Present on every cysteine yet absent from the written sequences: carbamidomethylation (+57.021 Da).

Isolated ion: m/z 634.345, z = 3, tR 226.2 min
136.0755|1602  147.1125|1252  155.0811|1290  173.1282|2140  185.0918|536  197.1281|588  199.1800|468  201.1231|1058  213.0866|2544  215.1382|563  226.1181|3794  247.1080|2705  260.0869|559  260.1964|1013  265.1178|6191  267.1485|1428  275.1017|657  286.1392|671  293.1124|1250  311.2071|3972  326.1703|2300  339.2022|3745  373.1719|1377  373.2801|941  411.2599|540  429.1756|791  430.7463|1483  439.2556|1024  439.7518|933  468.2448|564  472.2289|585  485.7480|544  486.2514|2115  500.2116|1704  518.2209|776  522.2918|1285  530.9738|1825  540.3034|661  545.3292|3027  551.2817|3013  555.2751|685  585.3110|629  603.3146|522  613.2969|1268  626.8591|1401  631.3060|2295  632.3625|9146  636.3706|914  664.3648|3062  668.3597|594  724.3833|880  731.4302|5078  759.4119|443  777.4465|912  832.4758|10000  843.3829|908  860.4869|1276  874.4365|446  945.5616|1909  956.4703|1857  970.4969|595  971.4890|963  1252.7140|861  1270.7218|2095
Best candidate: EYPGAIPDLLTVSGDLIK
ID confidence: 0.99
Formula: C87H141N19O28
Monoisotopic mass: 1900.0193 Da
Precursor neutral mass: 1900.013 Da
Order not fixed by the main ion series: E1-Y2, P3-A5, P7-D8, G14-D15
Peak annotations: 136.0755 = Y immonium; 147.1125 = y1; 155.0811 = int(PG); 173.1282 = int(TV-CO); 185.0918 = int(PD-CO); 197.1281 = int(LT-H2O); 201.1231 = int(TV); 213.0866 = int(PD); 215.1382 = int(LT); 226.1181 = int(PGA); 260.0869 = int(SGD); 260.1964 = y2; 265.1178 = a2; 275.1017 = b2-H2O; 286.1392 = int(GDL); 293.1124 = b2; 326.1703 = int(IPD); 339.2022 = int(PGAI); 373.1719 = int(SGDL); 373.2801 = y3; 429.1756 = b4-H2O; 439.2556 = int(IPDL); 500.2116 = b5-H2O; 518.2209 = b5; 540.3034 = int(PDLLT); 545.3292 = y5; 551.2817 = int(PGAIPD); 603.3146 = a6; 613.2969 = b6-H2O; 626.8591 = y12-H2O++; 631.3060 = b6; 632.3625 = y6; 731.4302 = y7; 832.4758 = y8; 843.3829 = b8; 945.5616 = y9; 956.4703 = b9; 1252.7140 = y12-H2O; 1270.7218 = y12

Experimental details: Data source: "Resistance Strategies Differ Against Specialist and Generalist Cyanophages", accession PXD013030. Conditions of this sample: organism: Synechococcus; treatment: cyanophage infection. Digestion was done with trypsin. Instrument used: Q Exactive. Fragmentation used: HCD.